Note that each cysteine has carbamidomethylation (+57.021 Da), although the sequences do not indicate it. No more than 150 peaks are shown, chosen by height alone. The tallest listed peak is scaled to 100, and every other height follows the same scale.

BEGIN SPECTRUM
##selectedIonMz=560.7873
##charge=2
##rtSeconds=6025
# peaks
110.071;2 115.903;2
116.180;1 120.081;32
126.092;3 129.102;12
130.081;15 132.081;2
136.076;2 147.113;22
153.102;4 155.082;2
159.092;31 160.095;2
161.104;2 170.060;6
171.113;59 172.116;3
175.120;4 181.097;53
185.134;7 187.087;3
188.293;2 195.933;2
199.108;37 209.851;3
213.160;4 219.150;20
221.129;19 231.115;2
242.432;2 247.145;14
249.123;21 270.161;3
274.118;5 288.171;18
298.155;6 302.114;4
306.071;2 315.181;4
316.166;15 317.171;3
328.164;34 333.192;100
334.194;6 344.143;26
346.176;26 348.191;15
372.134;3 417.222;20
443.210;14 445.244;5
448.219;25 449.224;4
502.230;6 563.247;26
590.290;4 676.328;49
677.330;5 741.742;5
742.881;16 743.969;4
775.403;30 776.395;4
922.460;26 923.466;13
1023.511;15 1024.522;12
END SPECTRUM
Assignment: PTFVLDDWK
Chance of being right: 99%
Modifications: none
Theoretical neutral mass: 1119.5601 Da
Matched intensity: 84%
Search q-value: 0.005
Residues whose order the peaks leave open: none
Fragment annotation:
ion	m/z
y1	147.11
y2	333.19
y3	448.22
y4	563.25
y5	676.33
y6	775.40
y7	922.46
y8	1023.51
b2	199.11
b3	346.18
b4	445.24
y1-H2O	129.10
y2-H2O	315.18
y2-NH3	316.17
b2-H2O	181.10
b3-H2O	328.16
a2	171.11
internal VL	213.16
internal FV-CO	219.15
internal TF-CO	221.13
internal TF-H2O	231.12
internal FV	247.15
internal TF	249.12
internal DW-CO	274.12
internal DW	302.11
internal LDD	344.14
internal TFV	348.19
internal VLDD	443.21
imm(F)	120.08
imm(W)	159.09
imm(W) isotope	160.10
a2 isotope	172.12
y2-NH3 isotope	317.17
y2 isotope	334.19
y3 isotope	449.22
y5 isotope	677.33
y7 isotope	923.47
y8 isotope	1024.52

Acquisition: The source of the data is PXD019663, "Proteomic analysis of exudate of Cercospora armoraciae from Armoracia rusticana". Taxon: Cercospora armoraciae. Experimental condition: material: hyphal exudate droplets; medium: potato dextrose agar; time: 20 days growth. Proteolysis: trypsin. Data acquired on Orbitrap Fusion Lumos.